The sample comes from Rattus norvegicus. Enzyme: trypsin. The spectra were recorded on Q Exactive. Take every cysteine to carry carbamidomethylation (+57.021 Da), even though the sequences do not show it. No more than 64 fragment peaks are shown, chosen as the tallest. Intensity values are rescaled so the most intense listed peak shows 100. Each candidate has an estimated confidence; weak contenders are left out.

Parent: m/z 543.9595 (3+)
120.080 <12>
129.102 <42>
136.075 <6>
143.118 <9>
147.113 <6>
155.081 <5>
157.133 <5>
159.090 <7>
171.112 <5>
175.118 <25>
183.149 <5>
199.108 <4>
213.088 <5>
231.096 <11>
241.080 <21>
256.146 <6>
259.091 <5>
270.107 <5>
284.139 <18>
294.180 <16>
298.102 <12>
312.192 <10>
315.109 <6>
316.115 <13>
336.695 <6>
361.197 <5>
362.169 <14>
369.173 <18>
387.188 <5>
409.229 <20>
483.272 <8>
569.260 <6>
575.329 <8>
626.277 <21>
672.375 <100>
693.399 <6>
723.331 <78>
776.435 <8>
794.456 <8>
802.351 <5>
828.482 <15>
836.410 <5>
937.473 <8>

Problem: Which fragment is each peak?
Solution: y1 +R 175.118; y3 +PH 409.229; y4 +C 569.260; y5 +G 626.277; y6 +P 723.331; y6^2 362.169; y7 +L 836.410; y8 +T 937.473; b4 483.272; b6 +PL 693.399; b7 +T 794.456; b7-H2O 776.435; internal-PLT-H2O 294.180; internal-PLT 312.192; internal-PGC 315.109; imm(W) 159.090

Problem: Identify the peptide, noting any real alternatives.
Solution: KAPWPLTLPGCPHR
ID confidence: 0.99
Not ruled out: none

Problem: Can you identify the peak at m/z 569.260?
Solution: Ion y4 is the peak at m/z 569.260: the last 4 residues (CPHR), charge 1+.

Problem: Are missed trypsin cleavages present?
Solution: After K1; 1 in total.

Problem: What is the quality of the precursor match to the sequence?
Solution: The calculated m/z equals 543.9609; accordingly, the error equals -2.6 ppm.